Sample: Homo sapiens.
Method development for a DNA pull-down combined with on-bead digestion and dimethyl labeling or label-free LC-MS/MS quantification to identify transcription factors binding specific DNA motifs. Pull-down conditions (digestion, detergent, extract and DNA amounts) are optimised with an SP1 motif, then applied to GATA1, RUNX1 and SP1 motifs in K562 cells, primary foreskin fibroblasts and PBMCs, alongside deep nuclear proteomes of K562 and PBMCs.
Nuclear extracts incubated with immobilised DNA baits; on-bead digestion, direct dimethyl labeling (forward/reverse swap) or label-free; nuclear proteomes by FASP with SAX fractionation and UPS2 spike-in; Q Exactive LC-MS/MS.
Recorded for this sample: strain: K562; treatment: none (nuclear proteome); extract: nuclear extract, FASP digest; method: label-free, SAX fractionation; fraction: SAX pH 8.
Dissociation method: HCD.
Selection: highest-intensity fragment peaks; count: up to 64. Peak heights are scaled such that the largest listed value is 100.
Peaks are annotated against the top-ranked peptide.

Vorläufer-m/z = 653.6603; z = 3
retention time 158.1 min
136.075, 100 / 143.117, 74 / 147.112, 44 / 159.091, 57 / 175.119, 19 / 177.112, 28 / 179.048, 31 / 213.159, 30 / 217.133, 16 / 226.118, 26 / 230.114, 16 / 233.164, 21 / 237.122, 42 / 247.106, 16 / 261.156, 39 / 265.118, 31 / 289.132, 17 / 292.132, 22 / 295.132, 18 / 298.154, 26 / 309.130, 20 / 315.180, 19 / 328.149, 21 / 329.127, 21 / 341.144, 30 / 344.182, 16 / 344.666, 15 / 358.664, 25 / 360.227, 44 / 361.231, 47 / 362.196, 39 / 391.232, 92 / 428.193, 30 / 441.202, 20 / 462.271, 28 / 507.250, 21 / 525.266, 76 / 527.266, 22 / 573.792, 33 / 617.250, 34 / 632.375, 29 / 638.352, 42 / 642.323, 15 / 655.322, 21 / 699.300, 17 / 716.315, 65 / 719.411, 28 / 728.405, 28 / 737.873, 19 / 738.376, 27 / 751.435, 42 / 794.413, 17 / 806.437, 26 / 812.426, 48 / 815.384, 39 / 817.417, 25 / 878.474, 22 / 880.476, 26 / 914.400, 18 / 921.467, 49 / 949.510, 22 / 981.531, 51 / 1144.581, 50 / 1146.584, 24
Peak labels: 136.075 immonium Y | 525.266 y4 | 716.315 b6 | 981.531 y8 | 1144.581 y9 | 147.112 y1 | 638.352 y5 | 751.435 y6 | 261.156 y2 | 362.196 y3 | 815.384 b7 | 617.250 b5 | 428.193 internal-PAC(cam)V | 880.476 y7 | 358.664 b6^2 | 527.266 internal-PAC(cam)VV | 329.127 internal-PAC(cam) | 507.250 y4-18 | 309.130 b5^2 | 699.300 b6-17 | 289.132 b2 | 344.182 internal-TEL
Peptide call: C(cam)KPAC(cam)VVYTELLYTNK
Assignment confidence: 99%
Modifications: carbamidomethylation on C1 and carbamidomethylation on C5; Formula: C87H139N21O26S2; Calculated mass: 1957.9642 Da; Mass error: -2.6 ppm; Share of listed intensity explained: 40%; Bond coverage: 12 of 15; From protein: ATP-dependent RNA helicase DHX33 (DHX33, Q9H6R0); Protein's organism: Homo sapiens; Observed mass: 1957.959 Da; Order not fixed by the main ion series: C1-K2, P3-C5